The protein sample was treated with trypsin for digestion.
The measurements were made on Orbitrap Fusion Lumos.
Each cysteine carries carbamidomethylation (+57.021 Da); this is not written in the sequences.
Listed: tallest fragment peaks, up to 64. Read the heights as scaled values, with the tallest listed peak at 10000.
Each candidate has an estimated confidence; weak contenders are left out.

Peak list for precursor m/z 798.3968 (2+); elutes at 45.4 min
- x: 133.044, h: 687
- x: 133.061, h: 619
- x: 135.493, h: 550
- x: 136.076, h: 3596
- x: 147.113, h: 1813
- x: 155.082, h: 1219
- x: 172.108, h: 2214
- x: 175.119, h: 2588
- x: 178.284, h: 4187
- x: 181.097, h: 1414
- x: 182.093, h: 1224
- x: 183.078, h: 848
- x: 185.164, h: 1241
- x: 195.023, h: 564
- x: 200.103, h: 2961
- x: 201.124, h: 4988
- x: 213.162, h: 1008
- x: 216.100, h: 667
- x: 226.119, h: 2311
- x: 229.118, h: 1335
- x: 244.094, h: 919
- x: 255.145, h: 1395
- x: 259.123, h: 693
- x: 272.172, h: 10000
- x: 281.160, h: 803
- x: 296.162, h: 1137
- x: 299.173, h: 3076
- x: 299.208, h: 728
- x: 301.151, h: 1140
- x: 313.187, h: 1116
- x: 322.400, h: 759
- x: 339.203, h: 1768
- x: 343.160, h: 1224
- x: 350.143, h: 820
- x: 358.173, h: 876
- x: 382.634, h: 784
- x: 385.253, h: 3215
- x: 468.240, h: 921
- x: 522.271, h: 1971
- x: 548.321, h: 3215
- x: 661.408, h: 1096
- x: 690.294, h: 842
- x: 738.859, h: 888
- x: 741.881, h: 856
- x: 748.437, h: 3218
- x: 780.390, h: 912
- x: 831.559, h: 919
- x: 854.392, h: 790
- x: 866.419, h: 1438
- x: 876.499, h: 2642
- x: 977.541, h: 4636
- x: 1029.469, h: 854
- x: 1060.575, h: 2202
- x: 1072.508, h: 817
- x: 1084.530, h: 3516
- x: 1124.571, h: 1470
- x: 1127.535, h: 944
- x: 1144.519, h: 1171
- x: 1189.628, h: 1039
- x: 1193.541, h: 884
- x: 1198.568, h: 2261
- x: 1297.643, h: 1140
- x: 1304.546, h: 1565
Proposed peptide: DINEM(+15.99)TQSIYIPR
Estimated probability: 0.99
Modifications: oxidation on M5; Molecular formula: C68H110N18O24S; Calculated mass: 1594.7661 Da; Mass error: +8.1 ppm; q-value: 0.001; Stretches of unproven order: D1-I2
Peaks accounted for: 136.076 immonium Y | 175.119 y1 | 201.124 a2 | 216.100 QS internal | 229.118 b2 | 244.094 NE internal | 255.145 y2-NH3 | 272.172 y2 | 343.160 b3 | 385.253 y3 | 548.321 y4 | 661.408 y5 | 748.437 y6 | 876.499 y7 | 977.541 y8 | 1060.575 y9-CH4SO | 1124.571 y9 | 1189.628 y10-CH4SO